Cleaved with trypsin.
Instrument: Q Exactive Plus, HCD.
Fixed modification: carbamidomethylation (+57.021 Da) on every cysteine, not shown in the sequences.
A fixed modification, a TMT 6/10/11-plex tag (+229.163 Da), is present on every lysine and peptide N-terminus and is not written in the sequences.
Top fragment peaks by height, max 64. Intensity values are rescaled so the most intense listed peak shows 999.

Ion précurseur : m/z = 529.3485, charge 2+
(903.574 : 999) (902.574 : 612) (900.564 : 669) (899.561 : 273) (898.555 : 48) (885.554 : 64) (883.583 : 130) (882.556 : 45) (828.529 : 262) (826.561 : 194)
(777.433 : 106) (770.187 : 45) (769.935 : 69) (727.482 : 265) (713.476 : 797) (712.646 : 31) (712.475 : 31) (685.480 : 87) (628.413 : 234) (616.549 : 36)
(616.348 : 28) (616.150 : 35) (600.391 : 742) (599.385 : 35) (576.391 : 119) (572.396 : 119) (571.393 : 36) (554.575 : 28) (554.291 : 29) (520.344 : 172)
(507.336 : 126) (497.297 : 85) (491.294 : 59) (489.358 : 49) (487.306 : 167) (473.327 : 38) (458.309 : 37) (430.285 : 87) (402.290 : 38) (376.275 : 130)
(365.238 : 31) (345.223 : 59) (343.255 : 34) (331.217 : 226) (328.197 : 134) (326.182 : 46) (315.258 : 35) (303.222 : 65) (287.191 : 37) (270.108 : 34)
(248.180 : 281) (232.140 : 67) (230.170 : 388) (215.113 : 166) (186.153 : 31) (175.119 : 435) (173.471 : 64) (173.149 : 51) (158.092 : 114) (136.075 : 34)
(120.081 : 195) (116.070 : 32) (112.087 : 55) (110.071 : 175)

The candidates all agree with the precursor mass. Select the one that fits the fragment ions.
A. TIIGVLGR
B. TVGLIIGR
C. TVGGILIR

Answer: B

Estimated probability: 99%
Peak identities: [(112.087, "Imm-R-17"), (158.092, "y1-17"), (175.119, "y1"), (215.113, "y2-17"), (230.170, "intact tag"), (232.140, "y2"), (303.222, "a1"), (328.197, "y3-17"), (331.217, "b1"), (345.223, "y3"), (402.290, "a2"), (430.285, "b2"), (458.309, "y4"), (487.306, "b3"), (520.344, "parent-18^2+"), (571.393, "y5"), (572.396, "a4"), (600.391, "b4"), (628.413, "y6"), (685.480, "a5"), (713.476, "b5"), (727.482, "y7"), (826.561, "b6"), (883.583, "b7")]